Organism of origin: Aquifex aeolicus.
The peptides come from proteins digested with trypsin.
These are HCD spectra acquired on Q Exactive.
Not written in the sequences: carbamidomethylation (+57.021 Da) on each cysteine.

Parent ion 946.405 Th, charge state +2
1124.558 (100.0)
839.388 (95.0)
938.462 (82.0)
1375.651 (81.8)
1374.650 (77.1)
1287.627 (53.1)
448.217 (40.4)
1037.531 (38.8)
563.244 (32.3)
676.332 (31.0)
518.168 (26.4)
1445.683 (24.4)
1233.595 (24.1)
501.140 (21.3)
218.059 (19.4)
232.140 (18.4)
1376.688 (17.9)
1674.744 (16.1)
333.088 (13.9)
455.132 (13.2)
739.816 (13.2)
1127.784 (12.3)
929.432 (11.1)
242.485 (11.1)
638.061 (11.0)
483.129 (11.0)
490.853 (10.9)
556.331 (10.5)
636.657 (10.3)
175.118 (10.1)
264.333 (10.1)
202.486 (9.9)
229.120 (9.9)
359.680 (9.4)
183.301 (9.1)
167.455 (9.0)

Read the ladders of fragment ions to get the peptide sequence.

Precursor m/z = 946.405, charge = 2+, neutral mass = 1890.795 Da.

y ions, from the C-terminus, starting at water plus a proton (19.018):
y1 175.118: +156.100 = R
y2 232.140: +57.022 = G
y4 448.217: +216.077 = possibly D + T, or E + S
y5 563.244: +115.027 = D
y6 676.332: +113.088 = L/I
y7 839.388: +163.056 = Y
y8 938.462: +99.074 = V
y9 1037.531: +99.069 = V
y10 1124.558: +87.027 = S
y11 1287.627: +163.069 = Y
y12 1374.650: +87.023 = S
y13 1445.683: +71.033 = A
y15 1674.744: +229.061 = possibly D + N
Taking the last y ion from MH+ leaves 217.06 = possibly C(+57.02) + G

Take a proton (1.007) as the start and read the b series from the N-terminus:
b2 218.059: +217.052 = possibly C(+57.02) + G
b3 333.088: +115.029 = D
b5 518.168: +185.080 = possibly A + N, or G + Q

b 333.088 plus y 1445.683 differs from the neutral mass plus two protons by 114.04 = N

So far the sequence reads [gap 217.052]DNASYSVVYLD[gap 216.077]GR, with masses in place of the unread parts. Leu and Ile weigh the same, so both are written L.

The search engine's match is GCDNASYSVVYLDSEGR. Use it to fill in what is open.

Gap 217.052 -> GC(cam) (217.052)
Gap 216.077 -> SE (216.075)
The peptide's calculated mass is 1890.805 Da.

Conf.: 90%
Identified fragments: y1+ +R (175.12), y2+ +G (232.14), y4+ +SE (448.22), y5+ +D (563.24), y6+ +L (676.33), y7+ +Y (839.39), y8+ +V (938.46), y9+ +V (1037.53), y10+ +S (1124.56), y11+ +Y (1287.63), y12+ +S (1374.65), y13+ +A (1445.68), y15+ +DN (1674.74), b2+ +GC (218.06), b3+ +D (333.09), b5+ +NA (518.17), b5-NH3+ (501.14), int. LD (229.12), y12+ isotope (1375.65)